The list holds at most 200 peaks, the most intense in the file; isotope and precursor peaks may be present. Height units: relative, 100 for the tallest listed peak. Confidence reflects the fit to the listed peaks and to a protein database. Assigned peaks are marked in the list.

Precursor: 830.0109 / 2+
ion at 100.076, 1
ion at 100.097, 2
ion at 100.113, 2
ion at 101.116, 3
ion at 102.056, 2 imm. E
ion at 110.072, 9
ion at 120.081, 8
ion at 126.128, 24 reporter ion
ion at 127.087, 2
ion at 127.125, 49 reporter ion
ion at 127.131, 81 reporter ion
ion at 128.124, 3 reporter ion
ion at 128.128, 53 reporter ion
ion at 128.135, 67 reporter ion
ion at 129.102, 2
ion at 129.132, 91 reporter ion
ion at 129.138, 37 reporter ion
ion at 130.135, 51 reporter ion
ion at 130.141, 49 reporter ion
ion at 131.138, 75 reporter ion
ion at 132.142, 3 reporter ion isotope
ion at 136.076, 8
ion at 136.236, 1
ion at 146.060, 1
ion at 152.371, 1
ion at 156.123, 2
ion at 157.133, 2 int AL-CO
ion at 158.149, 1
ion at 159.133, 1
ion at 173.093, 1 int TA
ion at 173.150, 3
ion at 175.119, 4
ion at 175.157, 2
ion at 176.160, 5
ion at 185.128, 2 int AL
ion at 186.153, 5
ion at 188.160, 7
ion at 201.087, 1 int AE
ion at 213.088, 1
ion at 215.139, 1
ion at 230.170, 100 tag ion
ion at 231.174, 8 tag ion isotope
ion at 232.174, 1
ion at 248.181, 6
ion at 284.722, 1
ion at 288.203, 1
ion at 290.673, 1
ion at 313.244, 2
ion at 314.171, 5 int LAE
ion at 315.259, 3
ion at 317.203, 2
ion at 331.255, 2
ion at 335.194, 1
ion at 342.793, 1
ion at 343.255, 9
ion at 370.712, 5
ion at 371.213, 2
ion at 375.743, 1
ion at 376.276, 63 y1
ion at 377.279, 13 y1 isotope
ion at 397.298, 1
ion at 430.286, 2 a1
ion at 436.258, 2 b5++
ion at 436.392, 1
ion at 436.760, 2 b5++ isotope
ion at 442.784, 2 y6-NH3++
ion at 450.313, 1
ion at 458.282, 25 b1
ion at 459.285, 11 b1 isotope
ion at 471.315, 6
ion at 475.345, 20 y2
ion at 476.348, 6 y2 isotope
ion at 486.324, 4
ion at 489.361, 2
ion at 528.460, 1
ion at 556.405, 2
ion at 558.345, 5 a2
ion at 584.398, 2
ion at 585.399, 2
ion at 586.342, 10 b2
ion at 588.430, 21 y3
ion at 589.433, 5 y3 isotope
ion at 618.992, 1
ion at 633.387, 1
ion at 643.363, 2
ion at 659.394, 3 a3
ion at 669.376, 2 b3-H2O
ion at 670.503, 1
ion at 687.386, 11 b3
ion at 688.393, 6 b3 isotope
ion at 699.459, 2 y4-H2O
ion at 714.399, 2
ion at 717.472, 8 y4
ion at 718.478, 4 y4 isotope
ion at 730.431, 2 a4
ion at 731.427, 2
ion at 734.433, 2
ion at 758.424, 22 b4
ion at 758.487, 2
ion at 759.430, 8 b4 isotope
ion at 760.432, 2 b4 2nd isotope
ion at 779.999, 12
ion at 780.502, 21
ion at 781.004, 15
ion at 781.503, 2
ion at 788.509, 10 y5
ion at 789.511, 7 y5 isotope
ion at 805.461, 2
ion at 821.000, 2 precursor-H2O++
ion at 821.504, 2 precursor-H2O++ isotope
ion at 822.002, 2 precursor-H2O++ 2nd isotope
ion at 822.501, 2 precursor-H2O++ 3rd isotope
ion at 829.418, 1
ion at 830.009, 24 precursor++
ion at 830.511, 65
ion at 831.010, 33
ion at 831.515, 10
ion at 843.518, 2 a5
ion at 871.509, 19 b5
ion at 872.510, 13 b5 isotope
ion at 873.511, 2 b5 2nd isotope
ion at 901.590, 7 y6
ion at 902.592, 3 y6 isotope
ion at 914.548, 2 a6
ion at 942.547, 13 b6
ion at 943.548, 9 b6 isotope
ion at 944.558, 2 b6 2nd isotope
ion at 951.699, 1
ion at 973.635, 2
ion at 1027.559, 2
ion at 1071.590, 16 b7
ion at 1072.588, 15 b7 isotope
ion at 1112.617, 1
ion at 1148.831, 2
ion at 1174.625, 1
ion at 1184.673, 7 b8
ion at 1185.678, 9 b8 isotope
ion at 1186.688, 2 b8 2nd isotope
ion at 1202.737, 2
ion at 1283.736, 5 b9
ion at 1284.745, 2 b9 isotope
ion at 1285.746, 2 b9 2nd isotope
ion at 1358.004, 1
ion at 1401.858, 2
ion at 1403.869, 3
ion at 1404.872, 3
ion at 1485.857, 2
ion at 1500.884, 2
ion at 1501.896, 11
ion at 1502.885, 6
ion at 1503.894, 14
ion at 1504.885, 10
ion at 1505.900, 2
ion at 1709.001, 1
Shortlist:
#1 [TMT6plex]-K[Succinyl]QTALAELVK[TMT6plex] (90%)
Modified residues: a TMT 6/10/11-plex tag on the N-terminus, succinylation on K1 and a TMT 6/10/11-plex tag on K10 | Elemental formula: C69[13C]8H133N15[15N]2O22 | Calculated mass: 1658.0020 Da | Error: +3.2 ppm | Intensity explained: 75% | Cleavages seen: 9 of 9 | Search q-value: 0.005 | Source protein: Albumin (Alb, P07724) | Residues whose order the peaks leave open: none

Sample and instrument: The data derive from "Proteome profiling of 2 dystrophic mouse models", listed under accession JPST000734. The sample analysed here came from Mus musculus. Sample details: strain: C57BL/6 background; material: tibialis anterior muscle; health: mixed: healthy and Duchenne muscular dystrophy models; time: 80 weeks of age; multiplexed genotypes: wild type, mdx, mdx52 (3 mice each); fraction: IEF fraction 49. Peptides were produced with trypsin as the protease. The mass spectrometer used was Q Exactive, with HCD as the fragmentation method.